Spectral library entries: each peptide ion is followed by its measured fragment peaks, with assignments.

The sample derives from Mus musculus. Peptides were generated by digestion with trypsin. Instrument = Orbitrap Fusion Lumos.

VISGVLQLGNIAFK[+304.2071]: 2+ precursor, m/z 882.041
110.071,340
120.080,256 [immonium F]
136.075,220
158.092,80
167.081,94
173.149,74
175.118,154
181.579,161
183.112,106
185.164,450 [a2]
199.107,75
201.123,107
212.103,131
213.159,336 [b2]
216.134,82
226.118,159 [internal SGV-H2O]
228.134,85
230.169,427
239.211,106
240.134,170
242.149,457
244.128,715 [internal SGV]
262.151,109
267.206,115
285.155,196 [internal LGN]
299.171,81 [internal QLG]
305.214,396 [tag ion]
312.191,93
323.224,244
329.217,175 [a4]
339.202,201 [b4-H2O]
341.217,83 [internal VLQ]
343.197,332
355.160,80
357.213,553 [b4]
371.213,123
388.287,202
396.187,95
411.258,74
418.297,117
426.775,74
428.233,106
428.286,176 [a5]
448.295,88
451.319,1000 [y1]
456.280,251 [b5]
470.295,111
480.277,118
485.271,131
509.271,75
524.341,74
532.339,135
569.366,74 [b6]
576.366,101
598.353,92
598.387,702 [y2]
604.361,137
631.409,78
669.424,670 [y3]
760.450,91
782.508,236 [y4]
953.570,460 [y6]
1066.659,175 [y7]
1083.571,269
Estimated confidence: 99%

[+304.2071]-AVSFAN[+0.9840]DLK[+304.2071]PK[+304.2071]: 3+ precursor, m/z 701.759
110.071,27
120.080,26 [immonium F]
136.075,57
158.092,47
173.149,21
175.118,191
181.588,35
201.123,28
230.169,187
232.176,36
235.107,21
245.124,52
262.150,45
305.213,149 [tag ion]
318.111,32
323.224,65
348.255,53 [a1]
357.225,22
375.234,330
376.250,163 [b1]
388.287,88
392.251,28
406.261,21
434.255,91
447.324,21 [a2]
451.318,75 [y1]
465.305,22
468.276,23
473.234,29
475.318,100 [b2]
481.174,29
530.361,23 [y2-H2O]
547.340,77
548.371,344 [y2]
562.350,64 [b3]
604.894,34 [y5++]
661.419,35 [internal DLK[+304.2071]]
681.425,28 [a4]
683.365,22
691.407,20 [b4-H2O]
709.418,49 [b4]
710.403,83
755.414,42
776.445,29 [internal N[+0.9840]DLK[+304.2071]]
780.454,44 [b5]
781.439,94
854.431,27
855.398,20
856.401,28
895.482,63 [b6]
938.636,20
968.485,30
969.487,71
975.072,25
1010.510,40 [b7]
1027.505,122
1172.571,46
1225.577,25
1228.590,208
1241.597,121
1245.610,1000
1398.773,19
1400.770,35
1401.733,227
Estimated confidence: 98%

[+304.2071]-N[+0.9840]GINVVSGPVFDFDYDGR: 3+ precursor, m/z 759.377
110.071,57
120.080,98 [immonium F]
136.075,75 [immonium Y]
155.081,67 [internal GP]
158.092,37 [y1-NH3]
159.091,28
169.133,129 [internal PV-CO]
175.119,61 [y1]
181.587,31
197.128,45 [internal PV]
226.118,23
230.170,91
232.140,332 [y2]
235.107,28 [internal FD-CO]
238.118,40
242.113,34 [internal SGP]
243.133,22
254.149,25 [internal GPV]
263.102,42 [internal FD]
305.214,91 [tag ion]
313.186,35 [internal NVV]
323.224,57
325.150,30
347.166,32 [y3]
373.229,27
378.128,28 [internal DFD]
388.287,47
418.298,37
420.240,84 [b1]
424.287,31
433.272,33
451.319,244
452.282,114
459.223,26 [internal PVFD]
477.262,233 [b2]
504.309,26
510.229,207 [y4]
549.334,23
562.350,84 [a3]
564.403,199
580.362,22
590.345,263 [b3]
625.256,36 [y5]
632.367,169
676.393,68 [a4]
677.487,70
703.387,33
704.388,1000 [b4]
745.449,55
772.324,247 [y6]
775.461,116 [a5]
790.568,44
803.456,390 [b5]
874.490,274
887.350,123 [y7]
902.525,71 [b6]
973.557,152
1034.417,264 [y8]
1046.575,30 [b8]
1072.627,155
1133.485,68 [y9]
1230.537,129 [y10]
1287.559,73 [y11]
1374.589,193 [y12]
Estimated confidence: 99%